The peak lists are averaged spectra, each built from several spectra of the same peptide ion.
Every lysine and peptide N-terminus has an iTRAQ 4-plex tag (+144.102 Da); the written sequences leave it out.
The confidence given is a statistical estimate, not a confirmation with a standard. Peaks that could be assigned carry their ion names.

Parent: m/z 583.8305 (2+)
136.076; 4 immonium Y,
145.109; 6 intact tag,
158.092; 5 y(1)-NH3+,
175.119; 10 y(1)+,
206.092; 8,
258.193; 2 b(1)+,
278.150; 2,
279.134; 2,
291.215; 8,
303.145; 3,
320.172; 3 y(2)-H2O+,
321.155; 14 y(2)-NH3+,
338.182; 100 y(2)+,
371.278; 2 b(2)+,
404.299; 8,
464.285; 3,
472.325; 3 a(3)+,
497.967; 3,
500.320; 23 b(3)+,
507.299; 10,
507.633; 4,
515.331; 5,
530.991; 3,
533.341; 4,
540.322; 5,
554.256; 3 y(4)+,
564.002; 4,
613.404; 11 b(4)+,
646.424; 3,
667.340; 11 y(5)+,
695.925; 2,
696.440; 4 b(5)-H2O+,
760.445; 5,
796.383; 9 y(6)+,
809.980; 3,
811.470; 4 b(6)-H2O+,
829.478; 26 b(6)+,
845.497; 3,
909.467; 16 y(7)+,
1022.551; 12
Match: LLELTDYR
Confidence in the match: 0.99
Other possibilities: nothing close
Molecular formula: C50[13C]3H87N12[15N]O16
Share of listed intensity explained: 72%
Residues the ladder does not order: T5-D6

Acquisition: The specimen is from Plasmodium falciparum. The fragments were produced by HCD.